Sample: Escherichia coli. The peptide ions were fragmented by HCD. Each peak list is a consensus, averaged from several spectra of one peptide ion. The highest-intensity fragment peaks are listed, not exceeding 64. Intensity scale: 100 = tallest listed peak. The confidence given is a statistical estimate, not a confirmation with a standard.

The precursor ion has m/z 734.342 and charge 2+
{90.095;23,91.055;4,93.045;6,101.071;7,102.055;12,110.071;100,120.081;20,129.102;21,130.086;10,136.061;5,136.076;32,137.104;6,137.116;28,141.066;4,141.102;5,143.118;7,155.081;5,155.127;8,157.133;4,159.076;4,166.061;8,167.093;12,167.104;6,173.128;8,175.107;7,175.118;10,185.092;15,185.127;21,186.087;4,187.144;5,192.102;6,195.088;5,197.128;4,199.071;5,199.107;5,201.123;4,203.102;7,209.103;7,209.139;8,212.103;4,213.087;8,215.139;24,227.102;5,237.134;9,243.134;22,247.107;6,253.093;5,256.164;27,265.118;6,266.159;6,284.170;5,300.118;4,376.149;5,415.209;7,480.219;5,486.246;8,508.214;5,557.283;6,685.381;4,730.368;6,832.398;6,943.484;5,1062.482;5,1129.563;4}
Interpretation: IEYTESTSAAMEK(+8.01)
Estimated probability: 0.99
Calculated monoisotopic mass: 1466.6690 Da; Bond coverage: 8 of 12; Protein's organism: Escherichia coli; Order not fixed by the main ion series: I1-E2, T4-E5, S6-S8
Peak assignments: 155.127 is y1, 284.170 is y2, 415.209 is y3, 486.246 is y4, 557.283 is y5, 832.398 is y8, 1062.482 is y10, 243.134 is b2, 137.116 is y1-H2O, 266.159 is y2-H2O, 215.139 is a2, 102.055 is immonium E, 136.076 is immonium Y